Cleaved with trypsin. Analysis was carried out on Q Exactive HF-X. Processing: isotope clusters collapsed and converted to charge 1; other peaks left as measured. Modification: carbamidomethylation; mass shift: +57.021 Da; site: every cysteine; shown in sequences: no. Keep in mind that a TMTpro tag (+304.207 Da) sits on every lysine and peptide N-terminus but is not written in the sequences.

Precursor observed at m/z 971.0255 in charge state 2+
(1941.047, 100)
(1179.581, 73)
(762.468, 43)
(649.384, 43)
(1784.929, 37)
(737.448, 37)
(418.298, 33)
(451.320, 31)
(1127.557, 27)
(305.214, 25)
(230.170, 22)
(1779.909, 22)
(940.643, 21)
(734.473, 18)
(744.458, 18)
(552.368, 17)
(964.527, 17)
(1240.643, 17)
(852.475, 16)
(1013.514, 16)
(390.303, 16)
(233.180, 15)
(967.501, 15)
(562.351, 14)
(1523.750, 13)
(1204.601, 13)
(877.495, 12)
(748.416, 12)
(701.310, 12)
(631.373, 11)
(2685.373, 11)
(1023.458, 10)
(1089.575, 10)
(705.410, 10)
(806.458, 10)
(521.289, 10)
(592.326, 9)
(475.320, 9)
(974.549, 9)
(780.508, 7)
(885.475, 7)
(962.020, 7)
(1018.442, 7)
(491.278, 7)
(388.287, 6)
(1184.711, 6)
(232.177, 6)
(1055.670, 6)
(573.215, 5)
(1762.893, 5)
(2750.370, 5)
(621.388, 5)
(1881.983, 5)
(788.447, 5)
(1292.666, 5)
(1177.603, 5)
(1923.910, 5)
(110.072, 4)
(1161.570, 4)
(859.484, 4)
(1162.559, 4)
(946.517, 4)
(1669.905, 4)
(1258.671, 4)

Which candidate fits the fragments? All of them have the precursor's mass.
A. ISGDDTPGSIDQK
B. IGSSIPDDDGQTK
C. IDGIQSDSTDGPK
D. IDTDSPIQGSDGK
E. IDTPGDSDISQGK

Candidate B: IGSSIPDDDGQTK. Matched fragment ions of the b and y series: 4 for A, 16 for B, 3 for C, 3 for D and 4 for E.

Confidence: confident
Peaks accounted for: 451.320 (y1), 552.368 (y2), 737.448 (y4), 852.475 (y5), 967.501 (y6), 1179.581 (y8), 1292.666 (y9), 1523.750 (y12), 418.298 (b1), 475.320 (b2), 562.351 (b3), 649.384 (b4), 762.468 (b5), 974.549 (b7), 1089.575 (b8), 1204.601 (b9), 1161.570 (y8-H2O), 1162.559 (y8-NH3), 631.373 (b4-H2O), 744.458 (b5-H2O), 390.303 (a1), 621.388 (a4), 734.473 (a5), 962.020 (parent-H2O^2), 1941.047 (parent), 305.214 (whole tag)